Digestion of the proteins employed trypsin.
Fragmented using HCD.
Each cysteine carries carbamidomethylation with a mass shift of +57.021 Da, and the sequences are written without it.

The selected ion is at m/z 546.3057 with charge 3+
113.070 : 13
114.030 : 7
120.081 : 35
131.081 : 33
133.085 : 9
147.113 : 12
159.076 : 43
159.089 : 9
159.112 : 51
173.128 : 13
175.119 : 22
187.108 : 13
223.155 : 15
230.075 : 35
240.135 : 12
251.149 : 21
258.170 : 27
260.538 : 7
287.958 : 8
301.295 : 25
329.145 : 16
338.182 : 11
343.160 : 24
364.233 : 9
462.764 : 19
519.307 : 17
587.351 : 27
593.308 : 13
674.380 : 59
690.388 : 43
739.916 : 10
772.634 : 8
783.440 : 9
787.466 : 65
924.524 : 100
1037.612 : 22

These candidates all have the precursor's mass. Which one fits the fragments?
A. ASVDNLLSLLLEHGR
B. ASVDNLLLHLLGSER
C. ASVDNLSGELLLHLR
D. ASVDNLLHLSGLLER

It is D, ASVDNLLHLSGLLER. Per candidate, the matched b and y ions number 9 for A, 10 for B, 7 for C and 12 for D.

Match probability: 99%
Marked peaks: 131.081 a2, 159.076 b2, 159.112 int. SV-CO, 175.119 y1, 187.108 int. SV, 223.155 int. LH-CO, 230.075 int. DN, 240.135 b3-H2O, 251.149 int. LH, 329.145 int. VDN, 338.182 int. HLS, 343.160 int. DNL, 364.233 int. LLH, 462.764 y8^2+, 519.307 y9^2+, 587.351 y5, 674.380 y6, 690.388 y12^2+, 739.916 y13^2+, 783.440 y14^2+, 787.466 y7, 924.524 y8, 1037.612 y9